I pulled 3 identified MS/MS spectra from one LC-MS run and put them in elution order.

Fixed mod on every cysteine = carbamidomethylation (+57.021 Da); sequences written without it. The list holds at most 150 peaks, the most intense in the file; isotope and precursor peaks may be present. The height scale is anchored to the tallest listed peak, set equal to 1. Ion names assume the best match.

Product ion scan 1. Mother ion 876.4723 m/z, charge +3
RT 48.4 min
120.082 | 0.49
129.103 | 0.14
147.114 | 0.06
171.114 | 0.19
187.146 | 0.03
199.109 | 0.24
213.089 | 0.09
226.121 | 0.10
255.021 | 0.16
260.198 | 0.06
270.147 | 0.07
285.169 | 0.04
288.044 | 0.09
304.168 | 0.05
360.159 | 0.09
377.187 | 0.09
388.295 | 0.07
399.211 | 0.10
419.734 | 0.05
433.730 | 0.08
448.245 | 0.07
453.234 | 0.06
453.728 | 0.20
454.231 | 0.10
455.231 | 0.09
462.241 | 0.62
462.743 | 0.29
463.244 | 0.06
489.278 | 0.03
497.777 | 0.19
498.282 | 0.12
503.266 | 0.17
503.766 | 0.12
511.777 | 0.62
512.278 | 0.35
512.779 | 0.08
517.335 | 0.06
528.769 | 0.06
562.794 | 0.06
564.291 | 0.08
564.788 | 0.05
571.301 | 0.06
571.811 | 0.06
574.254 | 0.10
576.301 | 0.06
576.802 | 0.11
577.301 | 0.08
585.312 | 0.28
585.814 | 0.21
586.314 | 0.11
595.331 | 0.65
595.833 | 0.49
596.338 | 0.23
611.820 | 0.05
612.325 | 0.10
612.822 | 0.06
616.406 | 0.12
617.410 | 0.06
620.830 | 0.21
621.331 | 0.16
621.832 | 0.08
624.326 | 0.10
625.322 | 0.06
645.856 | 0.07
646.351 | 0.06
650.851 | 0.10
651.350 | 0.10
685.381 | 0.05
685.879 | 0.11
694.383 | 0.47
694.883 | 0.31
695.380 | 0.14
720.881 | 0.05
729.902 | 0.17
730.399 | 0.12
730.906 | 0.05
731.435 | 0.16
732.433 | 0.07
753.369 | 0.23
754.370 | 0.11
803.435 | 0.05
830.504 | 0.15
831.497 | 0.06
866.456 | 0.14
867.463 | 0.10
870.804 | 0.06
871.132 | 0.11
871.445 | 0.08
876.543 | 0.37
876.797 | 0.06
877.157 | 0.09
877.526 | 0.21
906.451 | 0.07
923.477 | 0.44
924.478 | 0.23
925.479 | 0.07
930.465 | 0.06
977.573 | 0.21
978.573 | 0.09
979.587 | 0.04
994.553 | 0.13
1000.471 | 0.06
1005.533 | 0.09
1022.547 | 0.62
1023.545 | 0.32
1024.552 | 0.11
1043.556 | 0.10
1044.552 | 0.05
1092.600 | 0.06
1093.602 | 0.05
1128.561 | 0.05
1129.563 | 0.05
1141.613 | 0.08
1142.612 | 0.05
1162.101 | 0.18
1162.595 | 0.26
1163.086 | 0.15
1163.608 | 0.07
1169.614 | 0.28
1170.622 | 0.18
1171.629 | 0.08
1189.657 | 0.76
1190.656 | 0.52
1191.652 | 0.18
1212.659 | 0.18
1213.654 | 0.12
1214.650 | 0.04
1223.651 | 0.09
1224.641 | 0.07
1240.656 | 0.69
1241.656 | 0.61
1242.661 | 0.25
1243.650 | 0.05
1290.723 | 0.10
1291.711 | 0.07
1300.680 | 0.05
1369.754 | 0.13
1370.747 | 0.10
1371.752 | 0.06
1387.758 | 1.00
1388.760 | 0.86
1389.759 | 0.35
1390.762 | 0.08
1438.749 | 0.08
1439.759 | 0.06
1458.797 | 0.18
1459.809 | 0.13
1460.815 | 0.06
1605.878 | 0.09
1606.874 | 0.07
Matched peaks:
- Imm-F, 120.08
- y1-H2O, 129.10
- y1, 147.11
- int LG, 171.11
- int PT, 199.11
- int PD, 213.09
- int PQ, 226.12
- y2, 260.20
- int APT, 270.15
- b2, 285.17
- int GVF, 304.17
- int PDF, 360.16
- b6 2+, 377.19
- y3, 388.30
- b3, 399.21
- b7 2+, 433.73
- b8-H2O 2+, 453.23
- b8-NH3 2+, 453.73
- b8-NH3 2+ isotope, 454.23
- b8 2+, 462.24
- b8 2+ isotope, 462.74
- b8 2+ 2nd isotope, 463.24
- b9-NH3 2+, 503.27
- b9-NH3 2+ isotope, 503.77
- b9 2+, 511.78
- b9 2+ isotope, 512.28
- b9 2+ 2nd isotope, 512.78
- y4, 517.34
- int PDFVD, 574.25
- b10-H2O 2+, 576.30
- b10-NH3 2+, 576.80
- b10-NH3 2+ isotope, 577.30
- b10 2+, 585.31
- b10 2+ isotope, 585.81
- b10 2+ 2nd isotope, 586.31
- y10 2+, 595.33
- y10 2+ isotope, 595.83
- y10 2+ 2nd isotope, 596.34
- b11-H2O 2+, 611.82
- y5, 616.41
- y5 isotope, 617.41
- b11 2+, 620.83
- b11 2+ isotope, 621.33
- b11 2+ 2nd isotope, 621.83
- b5, 624.33
- y11 2+, 645.86
- y12-H2O 2+, 685.38
- y12 2+, 694.38
- y12 2+ isotope, 694.88
- y12 2+ 2nd isotope, 695.38
- y13 2+, 729.90
- y13 2+ isotope, 730.40
- y13 2+ 2nd isotope, 730.91
- y6, 731.44
- y6 isotope, 732.43
- b6, 753.37
- b6 isotope, 754.37
- y14 2+, 803.44
- y7, 830.50
- b7, 866.46
- b7 isotope, 867.46
- parent-NH3 3+, 870.80
- parent-NH3 3+ isotope, 871.13
- b8-NH3, 906.45
- b8, 923.48
- b8 isotope, 924.48
- b8 2nd isotope, 925.48
- y8, 977.57
- y8 isotope, 978.57
- a9, 994.55
- b9, 1022.55
- b9 isotope, 1023.55
- b9 2nd isotope, 1024.55
- y9, 1092.60
- y9 isotope, 1093.60
- a10, 1141.61
- a10 isotope, 1142.61
- b10, 1169.61
- b10 isotope, 1170.62
- b10 2nd isotope, 1171.63
- y10, 1189.66
- y10 isotope, 1190.66
- y10 2nd isotope, 1191.65
- a11, 1212.66
- a11 isotope, 1213.65
- a11 2nd isotope, 1214.65
- b11, 1240.66
- b11 isotope, 1241.66
- b11 2nd isotope, 1242.66
- y12-H2O, 1369.75
- y12-H2O isotope, 1370.75
- y12-H2O 2nd isotope, 1371.75
- y12, 1387.76
- y12 isotope, 1388.76
- y12 2nd isotope, 1389.76
- y12 3rd isotope, 1390.76
- b13, 1438.75
- b13 isotope, 1439.76
- y13, 1458.80
- y13 isotope, 1459.81
- y13 2nd isotope, 1460.82
- y14, 1605.88
- y14 isotope, 1606.87
Likeliest peptide: QRNPQELGVFAPTPDFVDVEKIK
How sure: 0.99

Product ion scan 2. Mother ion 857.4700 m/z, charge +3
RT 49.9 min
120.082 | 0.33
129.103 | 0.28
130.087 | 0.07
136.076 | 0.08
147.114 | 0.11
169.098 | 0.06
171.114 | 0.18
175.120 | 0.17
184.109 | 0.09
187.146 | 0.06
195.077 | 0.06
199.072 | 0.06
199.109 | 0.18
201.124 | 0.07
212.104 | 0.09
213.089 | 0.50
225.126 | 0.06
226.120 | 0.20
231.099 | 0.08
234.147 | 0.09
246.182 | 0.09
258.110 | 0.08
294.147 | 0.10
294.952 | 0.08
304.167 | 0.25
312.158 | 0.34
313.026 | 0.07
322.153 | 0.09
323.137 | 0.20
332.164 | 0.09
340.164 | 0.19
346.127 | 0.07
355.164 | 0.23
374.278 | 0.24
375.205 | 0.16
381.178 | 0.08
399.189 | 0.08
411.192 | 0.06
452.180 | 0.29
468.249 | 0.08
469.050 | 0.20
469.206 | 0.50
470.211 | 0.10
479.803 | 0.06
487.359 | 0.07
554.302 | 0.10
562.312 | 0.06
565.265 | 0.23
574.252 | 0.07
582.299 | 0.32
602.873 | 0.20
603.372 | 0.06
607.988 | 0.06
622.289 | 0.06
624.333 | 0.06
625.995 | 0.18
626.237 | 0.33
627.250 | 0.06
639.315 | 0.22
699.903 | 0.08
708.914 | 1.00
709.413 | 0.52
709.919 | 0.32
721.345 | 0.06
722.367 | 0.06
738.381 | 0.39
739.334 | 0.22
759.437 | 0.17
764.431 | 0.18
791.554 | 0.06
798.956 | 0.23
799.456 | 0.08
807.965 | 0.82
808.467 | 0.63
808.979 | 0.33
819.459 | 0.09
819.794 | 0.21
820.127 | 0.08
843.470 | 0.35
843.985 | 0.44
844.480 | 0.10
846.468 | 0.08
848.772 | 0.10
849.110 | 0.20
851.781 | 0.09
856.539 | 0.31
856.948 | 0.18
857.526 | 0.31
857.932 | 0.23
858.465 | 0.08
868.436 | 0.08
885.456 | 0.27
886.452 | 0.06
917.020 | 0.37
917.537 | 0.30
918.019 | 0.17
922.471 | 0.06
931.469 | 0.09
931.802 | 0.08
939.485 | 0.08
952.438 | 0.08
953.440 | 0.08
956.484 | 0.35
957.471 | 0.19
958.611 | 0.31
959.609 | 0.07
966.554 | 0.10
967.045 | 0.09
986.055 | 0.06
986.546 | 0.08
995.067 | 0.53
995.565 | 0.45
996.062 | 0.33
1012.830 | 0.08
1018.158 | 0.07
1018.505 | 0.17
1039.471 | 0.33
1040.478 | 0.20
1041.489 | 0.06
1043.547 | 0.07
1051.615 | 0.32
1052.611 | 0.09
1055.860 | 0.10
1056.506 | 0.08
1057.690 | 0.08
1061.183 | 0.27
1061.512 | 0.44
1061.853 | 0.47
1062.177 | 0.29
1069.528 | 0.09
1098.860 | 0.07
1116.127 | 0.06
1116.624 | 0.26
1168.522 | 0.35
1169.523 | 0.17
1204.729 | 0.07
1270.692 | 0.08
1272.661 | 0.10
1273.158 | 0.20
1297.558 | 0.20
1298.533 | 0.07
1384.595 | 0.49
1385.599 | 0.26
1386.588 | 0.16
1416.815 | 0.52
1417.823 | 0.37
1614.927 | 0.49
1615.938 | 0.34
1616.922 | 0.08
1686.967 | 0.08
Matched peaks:
- Imm-F, 120.08
- y1-H2O, 129.10
- y1-NH3, 130.09
- y1, 147.11
- int AP, 169.10
- int LG, 171.11
- a2, 184.11
- b2-NH3, 195.08
- int PT, 199.11
- b2, 212.10
- int PD, 213.09
- int PQ, 226.12
- y2, 246.18
- int QE, 258.11
- int GVF, 304.17
- b3-H2O, 322.15
- b3-NH3, 323.14
- b3, 340.16
- int PQE, 355.16
- y3, 374.28
- int GVFA, 375.21
- int PTPD, 411.19
- b4-NH3, 452.18
- int PQEL, 468.25
- b4, 469.21
- b4 isotope, 470.21
- y8 2+, 479.80
- y4, 487.36
- b5-NH3, 565.27
- int PDFVD, 574.25
- b5, 582.30
- y10 2+, 602.87
- y10 2+ isotope, 603.37
- b6-NH3, 622.29
- b6, 639.32
- y12-H2O 2+, 699.90
- y12 2+, 708.91
- y12 2+ isotope, 709.41
- y12 2+ 2nd isotope, 709.92
- b7-NH3, 721.35
- b7, 738.38
- y13 2+, 759.44
- y14-H2O 2+, 798.96
- y14-H2O 2+ isotope, 799.46
- y14 2+, 807.97
- y14 2+ isotope, 808.47
- y22 3+, 819.46
- y22 3+ isotope, 819.79
- y22 3+ 2nd isotope, 820.13
- y15 2+, 843.47
- parent-NH3 3+, 851.78
- b8-NH3, 868.44
- b8, 885.46
- b8 isotope, 886.45
- y16 2+, 917.02
- b9, 956.48
- y8, 958.61
- y8 isotope, 959.61
- y17 2+, 966.55
- y18-H2O 2+, 986.06
- y18 2+, 995.07
- y18 2+ isotope, 995.57
- y18 2+ 2nd isotope, 996.06
- y19 2+, 1051.62
- y20 2+, 1116.13
- y10, 1204.73
- y12, 1416.82
- y12 isotope, 1417.82
- y14, 1614.93
- y14 isotope, 1615.94
Likeliest peptide: NPQELGVFAPTPDFVDVEKIKVK
How sure: 0.99

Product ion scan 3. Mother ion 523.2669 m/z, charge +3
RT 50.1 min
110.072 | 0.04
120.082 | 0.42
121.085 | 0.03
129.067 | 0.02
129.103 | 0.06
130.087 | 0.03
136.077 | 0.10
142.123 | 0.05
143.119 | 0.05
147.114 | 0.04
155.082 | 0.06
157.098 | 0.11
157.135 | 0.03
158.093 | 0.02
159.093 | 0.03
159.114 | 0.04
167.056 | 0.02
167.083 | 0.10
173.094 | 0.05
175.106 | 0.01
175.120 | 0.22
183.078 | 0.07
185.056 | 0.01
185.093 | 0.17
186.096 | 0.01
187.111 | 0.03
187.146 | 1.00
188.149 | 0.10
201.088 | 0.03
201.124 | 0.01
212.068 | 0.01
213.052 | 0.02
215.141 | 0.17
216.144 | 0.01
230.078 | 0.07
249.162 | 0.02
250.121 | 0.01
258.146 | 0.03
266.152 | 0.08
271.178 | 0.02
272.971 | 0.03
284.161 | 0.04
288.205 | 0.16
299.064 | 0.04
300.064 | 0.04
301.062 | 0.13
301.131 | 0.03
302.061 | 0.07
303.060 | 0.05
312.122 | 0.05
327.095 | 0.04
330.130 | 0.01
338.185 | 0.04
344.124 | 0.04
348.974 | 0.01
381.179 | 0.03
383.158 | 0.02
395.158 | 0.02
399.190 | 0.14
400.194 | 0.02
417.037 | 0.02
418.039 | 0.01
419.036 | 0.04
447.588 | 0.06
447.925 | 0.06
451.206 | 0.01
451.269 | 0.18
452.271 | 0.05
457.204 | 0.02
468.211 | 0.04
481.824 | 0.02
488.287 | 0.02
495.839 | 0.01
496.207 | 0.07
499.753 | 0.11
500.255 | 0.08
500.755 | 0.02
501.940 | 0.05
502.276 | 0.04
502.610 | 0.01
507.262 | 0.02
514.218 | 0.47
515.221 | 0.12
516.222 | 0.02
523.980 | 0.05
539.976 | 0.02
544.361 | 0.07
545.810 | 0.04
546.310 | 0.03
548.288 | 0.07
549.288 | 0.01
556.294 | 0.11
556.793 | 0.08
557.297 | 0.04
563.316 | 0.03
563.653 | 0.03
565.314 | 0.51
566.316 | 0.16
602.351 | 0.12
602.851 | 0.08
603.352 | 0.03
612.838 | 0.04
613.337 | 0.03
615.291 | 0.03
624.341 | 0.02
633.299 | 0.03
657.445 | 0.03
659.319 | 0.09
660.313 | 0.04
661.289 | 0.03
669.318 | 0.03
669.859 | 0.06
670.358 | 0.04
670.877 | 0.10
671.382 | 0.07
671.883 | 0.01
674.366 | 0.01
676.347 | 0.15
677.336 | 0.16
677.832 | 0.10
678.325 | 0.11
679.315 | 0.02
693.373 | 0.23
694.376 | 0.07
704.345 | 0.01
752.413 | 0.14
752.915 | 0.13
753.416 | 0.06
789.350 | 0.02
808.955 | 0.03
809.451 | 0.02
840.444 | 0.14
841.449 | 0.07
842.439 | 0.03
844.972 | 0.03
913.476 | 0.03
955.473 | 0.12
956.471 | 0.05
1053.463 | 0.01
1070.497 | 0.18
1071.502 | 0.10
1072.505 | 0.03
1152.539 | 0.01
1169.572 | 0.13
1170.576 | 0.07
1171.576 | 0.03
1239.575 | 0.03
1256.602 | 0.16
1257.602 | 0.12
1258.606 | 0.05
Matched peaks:
- Imm-F, 120.08
- Imm-F isotope, 121.09
- Imm-Y, 136.08
- int PS-CO, 157.10
- y1-NH3, 158.09
- int SV-CO, 159.11
- int PS-H2O, 167.08
- y1, 175.12
- int PS, 185.09
- int PS isotope, 186.10
- int SV, 187.11
- a2, 187.15
- a2 isotope, 188.15
- b2, 215.14
- b2 isotope, 216.14
- int PSV-H2O, 266.15
- y2-NH3, 271.18
- int PSV, 284.16
- y2, 288.21
- int VDD, 330.13
- int PSVD, 399.19
- int PSVD isotope, 400.19
- y3, 451.27
- y3 isotope, 452.27
- int PSVDD, 514.22
- int PSVDD isotope, 515.22
- int PSVDD 2nd isotope, 516.22
- y4-NH3, 548.29
- y4-NH3 isotope, 549.29
- y4, 565.31
- y4 isotope, 566.32
- int PSVDDF, 661.29
- y5-NH3, 676.35
- y11 2+, 677.34
- y11 2+ isotope, 677.83
- y5, 693.37
- y5 isotope, 694.38
- y6, 840.44
- y6 isotope, 841.45
- y7, 955.47
- y7 isotope, 956.47
- y8-NH3, 1053.46
- y8, 1070.50
- y8 isotope, 1071.50
- y8 2nd isotope, 1072.51
- y9-NH3, 1152.54
- y9, 1169.57
- y9 isotope, 1170.58
- y9 2nd isotope, 1171.58
- y10-NH3, 1239.58
- y10, 1256.60
- y10 isotope, 1257.60
- y10 2nd isotope, 1258.61
Likeliest peptide: TIPSVDDFQNYLR
How sure: 0.99

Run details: The sample material stems from Homo sapiens. The protease used was trypsin. Acquired with HCD fragmentation.